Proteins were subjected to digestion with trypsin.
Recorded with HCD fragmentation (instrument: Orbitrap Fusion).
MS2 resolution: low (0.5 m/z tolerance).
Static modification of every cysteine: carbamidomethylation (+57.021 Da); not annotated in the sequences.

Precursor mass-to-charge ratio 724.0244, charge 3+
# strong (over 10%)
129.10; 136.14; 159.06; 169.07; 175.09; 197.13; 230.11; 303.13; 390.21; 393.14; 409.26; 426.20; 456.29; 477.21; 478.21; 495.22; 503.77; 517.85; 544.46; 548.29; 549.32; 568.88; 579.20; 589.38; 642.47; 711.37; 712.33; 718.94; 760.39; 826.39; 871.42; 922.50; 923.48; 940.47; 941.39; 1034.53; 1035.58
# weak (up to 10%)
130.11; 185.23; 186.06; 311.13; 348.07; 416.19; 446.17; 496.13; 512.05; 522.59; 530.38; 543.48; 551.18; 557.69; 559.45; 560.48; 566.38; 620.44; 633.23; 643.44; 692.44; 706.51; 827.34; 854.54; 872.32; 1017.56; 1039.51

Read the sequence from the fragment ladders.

With a charge of 3+, the precursor at m/z 724.0244 amounts to 2169.051 Da as a neutral molecule.

y ladder from the C-terminus, baseline water + proton = 19.018:
y1 175.09: +156.07 = R
y ion 303.13: +128.04 = a gap that may be K/Q, or A + G (this step gives no order)
y ion 390.21: +87.08 = S
y ion 477.21: +87.00 = S
y ion 548.29: +71.08 = A
y ion 711.37: +163.08 = Y
y ion 826.39: +115.02 = D
y ion 940.47: +114.08 = N
y ion 1039.51: +99.04 = V
Beyond the last y ion, up to the whole peptide (MH+): 1130.55 = a gap that this step does not resolve

b series, N-terminal residue first, counted from a proton (1.007):
b2 230.11: +229.10 = a gap that may be D + N, or K/Q + T (this step gives no order)
b4 456.29: +226.18 = a gap that may be E + P, or L/I + L/I (this step gives no order)
b5 642.47: +186.18 = W
b7 871.42: +228.95 = a gap that may be D + N, or K/Q + T (this step gives no order)
b8 1034.53: +163.11 = Y

Joining the ladders at b 1034.53 and y 1039.51: 97.03 = P

These singly charged ions give only part of the sequence: <229.10><226.18>W<228.95>YPVNDYASS<128.04>R.

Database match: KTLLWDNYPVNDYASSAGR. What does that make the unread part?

KT weighs 229.143, for the gap of 229.10.
LL weighs 226.168, for the gap of 226.18.
DN weighs 229.070, for the gap of 228.95.
AG weighs 128.059, for the gap of 128.04.
Whole peptide: calculated 2169.049 Da, measured 2169.051.

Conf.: 99%
Annotated peaks: y6 at 548.29, y5 at 477.21, y9 at 940.47, immonium Y at 136.14, y7 at 711.37, y11^2+ at 568.88, y8 at 826.39, b8 at 1034.53, immonium W at 159.06, y4 at 390.21, y9 M+1 at 941.39, y6 M+1 at 549.32, b7 at 871.42, b2 at 230.11, y3 at 303.13, b4 at 456.29, y1 at 175.09, b5 at 642.47, y5 M+1 at 478.21, y7 M+1 at 712.33, b8^2+ at 517.85, b8 M+1 at 1035.58, y8 M+1 at 827.34, y10 at 1039.51, b9^2+ at 566.38, b7 M+1 at 872.32, y6-H2O at 530.38